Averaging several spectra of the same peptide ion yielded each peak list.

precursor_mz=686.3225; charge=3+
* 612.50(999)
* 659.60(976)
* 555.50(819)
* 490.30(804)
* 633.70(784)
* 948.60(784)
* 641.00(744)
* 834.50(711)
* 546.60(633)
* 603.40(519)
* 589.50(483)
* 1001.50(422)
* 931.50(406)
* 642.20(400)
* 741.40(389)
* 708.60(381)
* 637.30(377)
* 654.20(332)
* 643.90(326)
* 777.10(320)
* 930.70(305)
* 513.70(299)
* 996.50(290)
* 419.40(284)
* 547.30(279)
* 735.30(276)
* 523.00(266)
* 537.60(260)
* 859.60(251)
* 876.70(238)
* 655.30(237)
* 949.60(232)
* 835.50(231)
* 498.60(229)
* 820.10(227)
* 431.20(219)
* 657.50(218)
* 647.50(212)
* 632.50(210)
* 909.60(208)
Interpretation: GEESHNSPGTLNGTSVANASK
Reliability: confident, 99%
Also possible: none found
Intensity explained: 47% | Bond coverage: 9 of 20 | Protein: Transcriptional activator protein rdp1 (rdp1, O13862) | Location: 110-130 | Taxon: Schizosaccharomyces pombe | Residues the ladder does not order: G1-N6, P8-T10, T14-S15, N18-K21
Labelled peaks:
419.40  y4
490.30  y5 +A
589.50  y6 +V
834.50  y9 +GTS
948.60  y10 +N
654.20  b6
741.40  b7 +S
996.50  b10 +PGT
498.60  b10^2
555.50  b11^2 +L
612.50  b12^2 +N
641.00  b13^2 +G
735.30  b15^2 +TS
820.10  b17^2 +VA
835.50  y9 iso1
949.60  y10 iso1

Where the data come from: Sample: Schizosaccharomyces pombe. Peptides were fragmented with CID. Fragment tolerance: 0.5 m/z.